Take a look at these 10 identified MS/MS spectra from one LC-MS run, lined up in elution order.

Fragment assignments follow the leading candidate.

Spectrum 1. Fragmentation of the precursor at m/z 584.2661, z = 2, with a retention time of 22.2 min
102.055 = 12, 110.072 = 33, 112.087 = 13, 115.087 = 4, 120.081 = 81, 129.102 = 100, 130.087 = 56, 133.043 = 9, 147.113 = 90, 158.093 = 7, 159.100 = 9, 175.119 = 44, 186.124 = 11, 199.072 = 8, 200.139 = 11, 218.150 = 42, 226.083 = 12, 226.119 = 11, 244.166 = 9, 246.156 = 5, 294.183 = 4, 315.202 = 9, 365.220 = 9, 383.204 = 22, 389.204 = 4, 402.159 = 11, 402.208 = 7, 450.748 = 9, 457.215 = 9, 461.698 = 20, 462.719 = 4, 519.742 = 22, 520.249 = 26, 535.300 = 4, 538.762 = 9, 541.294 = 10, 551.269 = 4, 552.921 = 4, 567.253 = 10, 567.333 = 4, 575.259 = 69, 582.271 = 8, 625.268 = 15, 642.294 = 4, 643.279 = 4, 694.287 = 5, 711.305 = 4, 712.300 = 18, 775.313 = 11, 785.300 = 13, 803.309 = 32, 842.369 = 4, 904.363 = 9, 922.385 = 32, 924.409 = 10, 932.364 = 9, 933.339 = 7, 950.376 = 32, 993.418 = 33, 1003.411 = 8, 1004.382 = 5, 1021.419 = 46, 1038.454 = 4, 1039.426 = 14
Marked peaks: 102.055 a1+, 112.087 immonium R-NH3, 120.081 immonium F, 129.102 y1-H2O+, 130.087 y1-NH3+, 133.043 immonium C(cam), 147.113 y1+, 200.139 y2-H2O+, 218.150 y2+, 226.083 b2-H2O+, 365.220 y3+, 402.159 b7++, 457.215 b4+, 462.719 y8++, 519.742 y9++, 520.249 y9++ 13C, 575.259 precursor-H2O++, 582.271 y5+, 625.268 b6-H2O+, 643.279 b6+, 694.287 y6-NH3+, 711.305 y6+, 775.313 a7+, 785.300 b7-H2O+, 803.309 b7+, 922.385 a8+, 932.364 b8-H2O+, 950.376 b8+, 993.418 a9+, 1003.411 b9-H2O+, 1004.382 b9-NH3+, 1021.419 b9+
Rank 1: ENGREGC[Carbamidomethyl]FAK
ID confidence: 99%
Mods: carbamidomethylation on C7
Monoisotopic mass: 1166.5139 Da
Bonds covered: 8 of 9

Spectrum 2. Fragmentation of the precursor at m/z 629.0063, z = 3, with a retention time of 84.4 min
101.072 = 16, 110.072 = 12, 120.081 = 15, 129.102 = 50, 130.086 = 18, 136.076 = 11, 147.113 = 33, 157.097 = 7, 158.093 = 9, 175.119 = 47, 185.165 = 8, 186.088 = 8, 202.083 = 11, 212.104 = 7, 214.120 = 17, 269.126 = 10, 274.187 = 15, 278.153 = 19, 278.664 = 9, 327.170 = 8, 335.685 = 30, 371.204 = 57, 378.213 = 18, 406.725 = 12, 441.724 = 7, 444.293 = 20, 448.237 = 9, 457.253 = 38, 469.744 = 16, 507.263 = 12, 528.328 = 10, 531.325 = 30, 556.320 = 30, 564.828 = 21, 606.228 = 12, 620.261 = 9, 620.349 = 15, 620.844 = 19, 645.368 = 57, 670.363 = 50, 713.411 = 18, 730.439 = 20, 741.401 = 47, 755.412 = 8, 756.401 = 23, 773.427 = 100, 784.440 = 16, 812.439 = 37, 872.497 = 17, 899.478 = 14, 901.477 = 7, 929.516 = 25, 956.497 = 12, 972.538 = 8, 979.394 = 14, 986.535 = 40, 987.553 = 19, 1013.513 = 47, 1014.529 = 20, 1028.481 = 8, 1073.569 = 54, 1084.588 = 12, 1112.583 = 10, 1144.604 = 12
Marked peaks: 101.072 immonium Q, 129.102 internal GV-CO, 157.097 internal GV, 158.093 y1-NH3+, 175.119 y1+, 186.088 internal NA, 202.083 internal NS, 214.120 internal VN, 274.187 y2+, 278.664 b5++, 327.170 b6-NH3++, 335.685 b6++, 371.204 b7++, 378.213 y7-H2O++, 406.725 b8++, 441.724 b9-NH3++, 444.293 y4+, 457.253 b4+, 469.744 b10-H2O++, 507.263 b11++, 528.328 a5+, 531.325 y5+, 556.320 b5+, 645.368 y6+, 670.363 b6+, 741.401 b7+, 755.412 y7-H2O+, 756.401 y7-NH3+, 773.427 y7+, 784.440 a8+, 812.439 b8+, 872.497 y8+, 899.478 b9+, 929.516 y9+, 956.497 b10+, 986.535 y10+, 1013.513 b11+, 1073.569 y11+, 1084.588 a12+, 1112.583 b12+, 1144.604 y12+
Rank 1: RSVNVNAASGGVQNSGIVR
ID confidence: 99%
Mods: none
Monoisotopic mass: 1883.9926 Da
Bonds covered: 14 of 18

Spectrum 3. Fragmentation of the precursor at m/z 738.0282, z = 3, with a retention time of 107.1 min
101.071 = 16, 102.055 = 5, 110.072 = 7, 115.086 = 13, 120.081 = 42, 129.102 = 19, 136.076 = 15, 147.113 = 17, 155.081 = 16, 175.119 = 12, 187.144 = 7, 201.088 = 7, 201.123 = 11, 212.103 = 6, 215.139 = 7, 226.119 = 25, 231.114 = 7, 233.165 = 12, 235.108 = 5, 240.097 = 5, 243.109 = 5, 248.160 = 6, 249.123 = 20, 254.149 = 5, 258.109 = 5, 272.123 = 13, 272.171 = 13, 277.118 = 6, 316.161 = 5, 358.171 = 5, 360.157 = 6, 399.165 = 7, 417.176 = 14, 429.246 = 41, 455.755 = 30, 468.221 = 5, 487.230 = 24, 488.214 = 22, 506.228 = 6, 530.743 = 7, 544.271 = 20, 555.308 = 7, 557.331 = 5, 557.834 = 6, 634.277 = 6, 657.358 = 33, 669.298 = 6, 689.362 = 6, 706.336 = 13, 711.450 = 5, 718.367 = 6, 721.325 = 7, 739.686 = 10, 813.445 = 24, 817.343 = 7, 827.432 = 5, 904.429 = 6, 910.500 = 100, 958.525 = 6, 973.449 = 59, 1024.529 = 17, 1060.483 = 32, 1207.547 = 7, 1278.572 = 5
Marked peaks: 101.071 immonium Q, 102.055 a1+, 120.081 immonium F, 129.102 y1-H2O+, 147.113 y1+, 155.081 internal GP, 212.103 internal NP, 226.119 internal PQ, 243.109 internal QN, 249.123 a2+, 254.149 internal PGV, 277.118 b2+, 358.171 internal TGAQ, 360.157 b3-H2O+, 417.176 b4-H2O+, 429.246 y4+, 455.755 y9++, 468.221 internal PQQN, 488.214 b5-H2O+, 506.228 b5+, 544.271 y5+, 634.277 b6+, 657.358 y6+, 689.362 y13++, 721.325 b7+, 813.445 y8+, 817.343 b9-H2O+, 910.500 y9+, 1024.529 y10+, 1060.483 b11+
Rank 1: EFTGAQSGGPQQNPGVLDGPQK
ID confidence: 99%
Mods: none
Monoisotopic mass: 2211.0556 Da
Bonds covered: 13 of 21

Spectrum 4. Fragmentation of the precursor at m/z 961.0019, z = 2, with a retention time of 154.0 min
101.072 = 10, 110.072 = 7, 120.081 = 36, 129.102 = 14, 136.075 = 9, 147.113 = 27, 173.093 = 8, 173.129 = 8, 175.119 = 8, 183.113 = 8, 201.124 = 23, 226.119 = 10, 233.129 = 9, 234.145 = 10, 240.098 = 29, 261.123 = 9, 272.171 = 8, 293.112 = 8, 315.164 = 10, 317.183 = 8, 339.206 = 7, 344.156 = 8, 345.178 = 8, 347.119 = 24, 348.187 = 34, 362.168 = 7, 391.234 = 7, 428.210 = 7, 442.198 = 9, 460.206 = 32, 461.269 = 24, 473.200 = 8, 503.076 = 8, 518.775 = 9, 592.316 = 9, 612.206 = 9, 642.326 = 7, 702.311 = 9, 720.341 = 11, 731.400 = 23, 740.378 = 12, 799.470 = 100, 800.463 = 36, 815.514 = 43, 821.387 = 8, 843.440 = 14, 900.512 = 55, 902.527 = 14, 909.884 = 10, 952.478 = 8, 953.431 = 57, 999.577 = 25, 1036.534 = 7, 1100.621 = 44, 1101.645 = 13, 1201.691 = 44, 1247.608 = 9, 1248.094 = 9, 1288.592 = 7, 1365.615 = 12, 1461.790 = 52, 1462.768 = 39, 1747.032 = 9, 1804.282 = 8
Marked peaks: 101.072 immonium Q, 129.102 y1-H2O+, 136.075 immonium Y, 147.113 y1+, 173.129 a2+, 183.113 b2-H2O+, 201.124 b2+, 226.119 internal PQ, 233.129 internal PY-CO, 234.145 y2+, 261.123 internal PY, 315.164 internal INS, 317.183 a4+, 345.178 b4+, 347.119 internal SGSN[Deamidated], 348.187 y3+, 362.168 internal PYT, 442.198 b5-H2O+, 460.206 b5+, 461.269 y4+, 702.311 b7-H2O+, 731.400 y13++, 799.470 y7+, 900.512 y8+, 952.478 precursor-NH3++, 999.577 y9+, 1100.621 y10+, 1201.691 y11+, 1461.790 y13+
Rank 1: LSGSN[Deamidated]PYTTVTPQIINSK
ID confidence: 99%
Mods: deamidation on N5
Monoisotopic mass: 1919.9840 Da
Bonds covered: 12 of 17

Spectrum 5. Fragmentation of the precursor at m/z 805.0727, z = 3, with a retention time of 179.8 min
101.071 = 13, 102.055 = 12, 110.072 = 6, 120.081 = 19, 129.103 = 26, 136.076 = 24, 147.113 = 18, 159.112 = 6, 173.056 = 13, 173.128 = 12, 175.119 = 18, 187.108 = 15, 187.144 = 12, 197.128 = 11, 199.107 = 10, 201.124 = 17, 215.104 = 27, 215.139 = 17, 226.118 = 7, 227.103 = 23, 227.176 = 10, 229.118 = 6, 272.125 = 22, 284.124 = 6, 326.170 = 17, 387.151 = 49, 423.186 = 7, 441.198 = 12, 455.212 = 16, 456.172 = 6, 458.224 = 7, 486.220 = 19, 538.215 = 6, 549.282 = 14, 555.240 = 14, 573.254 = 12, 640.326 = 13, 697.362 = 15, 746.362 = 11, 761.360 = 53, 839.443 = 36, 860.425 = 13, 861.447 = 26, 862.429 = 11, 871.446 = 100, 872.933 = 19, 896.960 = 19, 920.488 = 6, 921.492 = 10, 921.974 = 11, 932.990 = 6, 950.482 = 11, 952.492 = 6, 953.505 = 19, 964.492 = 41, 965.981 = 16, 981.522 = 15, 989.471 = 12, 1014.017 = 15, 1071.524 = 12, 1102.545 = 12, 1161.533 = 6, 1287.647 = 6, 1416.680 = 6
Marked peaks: 102.055 immonium E, 159.112 internal VS-CO, 173.056 b2+, 175.119 y1+, 187.108 internal VS, 197.128 internal VP, 199.107 internal PE-CO, 201.124 internal EV-CO, 215.104 internal DV, 227.103 internal PE, 229.118 internal EV, 272.125 b3+, 326.170 internal VPE, 387.151 b4+, 441.198 internal EVPD, 455.212 internal PEVE, 458.224 a5+, 486.220 b5+, 549.282 y4+, 555.240 b6-H2O+, 573.254 b6+, 640.326 internal PEVEGK, 697.362 y6-CH4SO+, 761.360 y6+, 839.443 y15-CH4SO++, 860.425 y7+, 862.429 y15-H2O++, 871.446 y15++, 964.492 y17++, 989.471 y8+, 1014.017 y18++, 1071.524 y19++, 1102.545 y9+
Rank 1: GDVDVSVPEVEGKLEVPDM[Oxidation]NIR
ID confidence: 99%
Mods: oxidation on M19
Monoisotopic mass: 2412.1843 Da
Bonds covered: 12 of 21

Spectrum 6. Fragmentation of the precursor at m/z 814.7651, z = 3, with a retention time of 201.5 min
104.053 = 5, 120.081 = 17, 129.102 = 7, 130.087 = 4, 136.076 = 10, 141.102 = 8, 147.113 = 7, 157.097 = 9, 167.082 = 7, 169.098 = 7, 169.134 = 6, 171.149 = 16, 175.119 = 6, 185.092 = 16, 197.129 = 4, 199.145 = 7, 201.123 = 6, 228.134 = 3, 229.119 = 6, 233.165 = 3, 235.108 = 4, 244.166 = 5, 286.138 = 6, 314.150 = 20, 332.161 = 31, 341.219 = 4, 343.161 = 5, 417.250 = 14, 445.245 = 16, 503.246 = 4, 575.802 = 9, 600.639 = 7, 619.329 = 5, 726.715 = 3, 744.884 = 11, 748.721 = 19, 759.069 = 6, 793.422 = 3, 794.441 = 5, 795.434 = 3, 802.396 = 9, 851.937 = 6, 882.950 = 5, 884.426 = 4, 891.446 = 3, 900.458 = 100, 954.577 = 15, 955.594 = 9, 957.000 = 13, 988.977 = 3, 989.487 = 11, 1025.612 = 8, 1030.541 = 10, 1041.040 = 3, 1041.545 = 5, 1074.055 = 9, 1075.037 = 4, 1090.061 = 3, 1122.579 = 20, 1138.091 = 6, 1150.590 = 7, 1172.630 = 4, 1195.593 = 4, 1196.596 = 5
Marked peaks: 104.053 immonium M, 120.081 immonium F, 129.102 y1-H2O+, 130.087 y1-NH3+, 147.113 y1+, 157.097 internal VG, 167.082 internal PS-H2O, 169.134 internal VP-CO, 171.149 a2+, 185.092 internal PS, 197.129 internal VP, 199.145 b2+, 201.123 y2-NH3+, 235.108 internal SF, 332.161 y3-NH3+, 343.161 internal VDQ, 445.245 internal PSFL, 619.329 y7+, 744.884 y16++, 748.721 y23+++, 802.396 y17++, 851.937 y18++, 891.446 y19-H2O++, 900.458 y19++, 957.000 y20++, 1030.541 y21++, 1074.055 y22++, 1122.579 y23++
Rank 1: VVPSFLPVDQGGSLVGRN[Deamidated]GVGGMAK
ID confidence: 85%
Alternatives: none of these (confidence 15%)
Mods: deamidation on N18
Monoisotopic mass: 2441.2737 Da
Bonds covered: 10 of 24

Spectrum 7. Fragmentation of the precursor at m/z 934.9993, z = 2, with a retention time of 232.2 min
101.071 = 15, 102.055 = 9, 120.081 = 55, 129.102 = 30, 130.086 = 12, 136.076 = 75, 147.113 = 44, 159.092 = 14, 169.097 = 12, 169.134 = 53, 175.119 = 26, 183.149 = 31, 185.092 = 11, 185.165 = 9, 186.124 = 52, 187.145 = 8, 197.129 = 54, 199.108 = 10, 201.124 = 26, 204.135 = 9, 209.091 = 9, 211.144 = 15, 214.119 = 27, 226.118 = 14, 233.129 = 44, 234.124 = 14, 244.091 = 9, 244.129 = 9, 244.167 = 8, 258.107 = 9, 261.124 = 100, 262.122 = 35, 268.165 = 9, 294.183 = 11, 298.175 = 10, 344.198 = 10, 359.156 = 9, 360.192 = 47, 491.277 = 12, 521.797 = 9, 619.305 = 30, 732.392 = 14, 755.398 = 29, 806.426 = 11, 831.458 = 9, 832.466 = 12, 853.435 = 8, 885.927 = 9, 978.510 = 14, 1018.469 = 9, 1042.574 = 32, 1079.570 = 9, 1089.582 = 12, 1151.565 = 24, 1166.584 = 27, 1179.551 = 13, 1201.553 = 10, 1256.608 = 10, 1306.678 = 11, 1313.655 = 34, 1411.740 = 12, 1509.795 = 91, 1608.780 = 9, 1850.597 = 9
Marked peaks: 120.081 immonium F, 129.102 y1-H2O+, 130.086 y1-NH3+, 136.076 immonium Y, 147.113 y1+, 169.134 internal PV-CO, 197.129 internal PV, 233.129 a2+, 244.091 internal AGD, 244.129 y2-H2O+, 261.124 b2+, 294.183 internal PVP, 344.198 internal PVF, 360.192 b3+, 619.305 y7+, 732.392 y8+, 755.398 y15++, 831.458 y9+, 1079.570 y11+, 1509.795 y15+
Rank 1: YPVPVFSTFVLTGAAGDK
ID confidence: 99%
Mods: none
Monoisotopic mass: 1867.9720 Da
Bonds covered: 7 of 17

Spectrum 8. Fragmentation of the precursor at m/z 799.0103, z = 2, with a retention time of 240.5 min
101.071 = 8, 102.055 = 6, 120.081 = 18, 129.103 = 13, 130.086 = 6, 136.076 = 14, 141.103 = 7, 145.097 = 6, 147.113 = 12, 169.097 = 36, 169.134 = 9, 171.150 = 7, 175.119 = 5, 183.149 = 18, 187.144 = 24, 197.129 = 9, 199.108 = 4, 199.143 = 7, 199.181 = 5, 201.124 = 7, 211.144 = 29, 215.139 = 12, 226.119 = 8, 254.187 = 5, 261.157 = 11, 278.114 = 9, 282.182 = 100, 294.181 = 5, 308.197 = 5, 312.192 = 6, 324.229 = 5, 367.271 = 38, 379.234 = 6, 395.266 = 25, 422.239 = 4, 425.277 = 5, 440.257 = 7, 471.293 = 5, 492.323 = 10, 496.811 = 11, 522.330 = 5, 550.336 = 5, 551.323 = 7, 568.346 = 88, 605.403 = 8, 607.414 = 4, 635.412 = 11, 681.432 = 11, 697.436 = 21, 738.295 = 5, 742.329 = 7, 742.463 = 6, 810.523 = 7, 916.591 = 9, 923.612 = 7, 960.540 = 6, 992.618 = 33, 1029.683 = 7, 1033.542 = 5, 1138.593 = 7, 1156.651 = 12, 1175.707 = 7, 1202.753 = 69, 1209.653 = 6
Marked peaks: 129.103 y1-H2O+, 130.086 y1-NH3+, 141.103 internal PA-CO, 147.113 y1+, 169.097 internal PA, 183.149 a2+, 187.144 internal TI-CO, 197.129 internal TI-H2O, 199.108 internal PT, 211.144 b2+, 215.139 internal TI, 254.187 a3+, 261.157 y2+, 282.182 b3+, 294.181 internal LPT-H2O, 308.197 internal PLP, 312.192 internal LPT, 324.229 internal LPL, 367.271 a4+, 379.234 internal PALP, 395.266 b4+, 422.239 internal PPIN, 425.277 internal LPTI, 471.293 y4+, 492.323 b5+, 496.811 y9++, 522.330 internal PLPTI, 551.323 y5-NH3+, 568.346 y5+, 605.403 b6+, 635.412 internal PLPTIL, 681.432 y6+, 742.463 y14++, 916.591 b9+, 992.618 y9+, 1202.753 y11+
Rank 1: IPALPLPTILPPINK
ID confidence: 99%
Mods: none
Monoisotopic mass: 1596.0015 Da
Bonds covered: 11 of 14

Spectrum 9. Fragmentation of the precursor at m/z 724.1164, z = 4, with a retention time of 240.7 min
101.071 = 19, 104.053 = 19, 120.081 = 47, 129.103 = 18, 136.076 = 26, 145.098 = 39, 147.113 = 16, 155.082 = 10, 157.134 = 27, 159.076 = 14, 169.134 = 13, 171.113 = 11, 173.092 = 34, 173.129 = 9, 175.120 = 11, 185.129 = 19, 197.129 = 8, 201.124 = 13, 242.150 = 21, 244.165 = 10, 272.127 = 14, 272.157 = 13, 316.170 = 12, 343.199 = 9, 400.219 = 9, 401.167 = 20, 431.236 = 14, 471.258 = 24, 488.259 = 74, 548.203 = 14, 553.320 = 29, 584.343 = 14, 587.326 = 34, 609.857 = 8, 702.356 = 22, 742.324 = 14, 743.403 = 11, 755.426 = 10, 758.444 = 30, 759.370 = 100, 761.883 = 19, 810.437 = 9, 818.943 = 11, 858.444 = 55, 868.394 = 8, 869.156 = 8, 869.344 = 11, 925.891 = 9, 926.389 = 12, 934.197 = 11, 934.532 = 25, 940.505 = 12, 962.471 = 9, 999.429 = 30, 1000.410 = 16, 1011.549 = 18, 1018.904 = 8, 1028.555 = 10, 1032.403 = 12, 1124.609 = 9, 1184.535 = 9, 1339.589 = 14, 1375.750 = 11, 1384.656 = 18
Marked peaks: 101.071 immonium Q, 104.053 immonium M, 159.076 b2+, 175.120 y1+, 242.150 internal AIG, 244.165 a3+, 272.127 internal VGD, 272.157 b3+, 400.219 b4+, 401.167 internal IGDD, 431.236 y4+, 471.258 b5+, 488.259 y5+, 584.343 b6+, 587.326 y6+, 702.356 y7+, 759.370 y8+, 761.883 b15++, 858.444 y9+, 940.505 b10+, 1184.535 y12-NH3+, 1375.750 b14+
Rank 1: SALQAIGVEAHQAVM[Oxidation]IGDDIVGDVGGAQR
ID confidence: 99%
Mods: oxidation on M15
Monoisotopic mass: 2892.4400 Da
Bonds covered: 15 of 28

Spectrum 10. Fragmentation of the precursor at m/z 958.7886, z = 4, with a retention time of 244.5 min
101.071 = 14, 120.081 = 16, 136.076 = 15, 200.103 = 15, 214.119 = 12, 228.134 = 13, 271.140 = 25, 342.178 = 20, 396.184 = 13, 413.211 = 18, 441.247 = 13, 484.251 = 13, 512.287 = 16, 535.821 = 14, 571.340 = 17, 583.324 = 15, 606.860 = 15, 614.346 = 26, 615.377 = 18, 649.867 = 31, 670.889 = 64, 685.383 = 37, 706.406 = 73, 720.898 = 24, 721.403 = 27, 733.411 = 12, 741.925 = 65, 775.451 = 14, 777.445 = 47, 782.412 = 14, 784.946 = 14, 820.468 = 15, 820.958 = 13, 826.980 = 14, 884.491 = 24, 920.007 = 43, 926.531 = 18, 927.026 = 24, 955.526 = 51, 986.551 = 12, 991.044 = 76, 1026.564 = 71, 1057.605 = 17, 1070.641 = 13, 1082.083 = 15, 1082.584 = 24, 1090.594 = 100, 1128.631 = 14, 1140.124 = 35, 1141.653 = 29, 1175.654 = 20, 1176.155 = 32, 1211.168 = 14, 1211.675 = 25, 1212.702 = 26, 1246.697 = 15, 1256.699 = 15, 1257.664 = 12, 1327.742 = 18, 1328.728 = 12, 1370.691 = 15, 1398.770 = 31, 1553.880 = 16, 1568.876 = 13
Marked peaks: 101.071 immonium Q, 200.103 internal AQ, 214.119 internal AAA, 228.134 internal VQ, 271.140 internal AAQ, 342.178 internal AAQA, 535.821 b11++, 571.340 b12++, 606.860 b13++, 670.889 b14++, 706.406 b15++, 733.411 b16-NH3++, 741.925 b16++, 775.451 b8+, 777.445 b17++, 784.946 y15++, 820.468 y16++, 826.980 b18++, 884.491 y17++, 920.007 y18++, 926.531 b20++, 927.026 b20++ 13C, 955.526 y19++, 986.551 y8+, 991.044 y20++, 1026.564 y21++, 1057.605 y9+, 1070.641 b11+, 1082.083 y22-NH3++, 1082.584 y22-NH3++ 13C, 1090.594 y22++, 1128.631 y10+, 1140.124 y23++, 1175.654 y24++, 1176.155 y24++ 13C, 1211.168 y25++, 1211.675 y25++ 13C, 1212.702 b13+, 1246.697 y26++, 1256.699 y11+, 1327.742 y12+, 1398.770 y13+, 1553.880 b17+, 1568.876 y15+
Rank 1: LPVSLAGHPVVAAQAAAVQAAAAQAAVAAQAAALEQLREK
ID confidence: 99%
Mods: none
Monoisotopic mass: 3831.1119 Da
Bonds covered: 22 of 39

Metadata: The sample comes from Homo sapiens. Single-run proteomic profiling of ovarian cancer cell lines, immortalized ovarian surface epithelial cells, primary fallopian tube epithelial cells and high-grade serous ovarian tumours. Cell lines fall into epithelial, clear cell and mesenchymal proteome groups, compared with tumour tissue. Conditions of this sample: material: cell line; strain: OVISE. The sample was digested using trypsin. For these spectra the fragmentation method was HCD.